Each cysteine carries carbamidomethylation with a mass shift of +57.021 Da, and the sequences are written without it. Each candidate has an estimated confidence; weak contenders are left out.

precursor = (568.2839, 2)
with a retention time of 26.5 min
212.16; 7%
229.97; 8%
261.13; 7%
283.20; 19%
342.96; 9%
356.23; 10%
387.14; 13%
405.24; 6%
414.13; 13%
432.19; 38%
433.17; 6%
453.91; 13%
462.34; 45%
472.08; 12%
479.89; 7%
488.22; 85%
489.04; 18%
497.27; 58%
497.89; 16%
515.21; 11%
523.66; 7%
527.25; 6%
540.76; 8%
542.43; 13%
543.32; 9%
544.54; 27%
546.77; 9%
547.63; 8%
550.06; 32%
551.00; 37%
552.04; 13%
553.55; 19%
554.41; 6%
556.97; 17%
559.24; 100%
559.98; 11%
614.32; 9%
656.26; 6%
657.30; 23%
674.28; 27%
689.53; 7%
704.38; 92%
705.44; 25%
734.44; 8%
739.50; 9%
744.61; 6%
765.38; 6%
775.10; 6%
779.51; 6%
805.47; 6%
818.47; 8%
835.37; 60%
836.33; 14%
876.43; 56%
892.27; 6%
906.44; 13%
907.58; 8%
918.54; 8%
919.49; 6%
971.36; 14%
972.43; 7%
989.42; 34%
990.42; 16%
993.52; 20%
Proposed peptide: AASAMQNPFAK, confident
PTMs: none | Molecular formula: C49H78N14O15S | Matched intensity: 55% | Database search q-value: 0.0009 | From protein: Stress-induced protein sti1, putative (Tb05.26K5.210, Q57ZX0) | Location: 119-129 | Taxon: Trypanosoma brucei
Assignments: 212.16 [b3-H2O+] | 229.97 [b3+] | 283.20 [b4-H2O+] | 414.13 [b5-H2O+] | 432.19 [b5+] | 433.17 [b5+ isotope] | 453.91 [y8++] | 462.34 [y4+] | 497.27 [y9++] | 559.24 [precursor-H2O++] | 656.26 [b7-H2O+] | 657.30 [b7-NH3+] | 674.28 [b7+] | 704.38 [y6+] | 705.44 [y6+ isotope] | 818.47 [y7-NH3+] | 835.37 [y7+] | 836.33 [y7+ isotope] | 906.44 [y8+] | 907.58 [y8+ isotope] | 918.54 [b9+] | 919.49 [b9+ isotope] | 971.36 [b10-H2O+] | 989.42 [b10+] | 990.42 [b10+ isotope] | 993.52 [y9+]

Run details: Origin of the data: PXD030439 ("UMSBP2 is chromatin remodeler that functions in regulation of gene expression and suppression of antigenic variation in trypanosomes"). Origin (species): Trypanosoma brucei. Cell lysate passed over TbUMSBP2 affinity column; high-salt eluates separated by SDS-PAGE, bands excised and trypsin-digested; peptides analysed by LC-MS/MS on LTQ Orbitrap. The sample: material: cell lysate; treatment: affinity pull-down with TbUMSBP2 bait; extract: high-salt eluate, SDS-PAGE gel band, tryptic digest. The proteins had been digested by trypsin. Precursors were fragmented using CID; instrument: LTQ Orbitrap. Fragment tolerance: 0.5 m/z.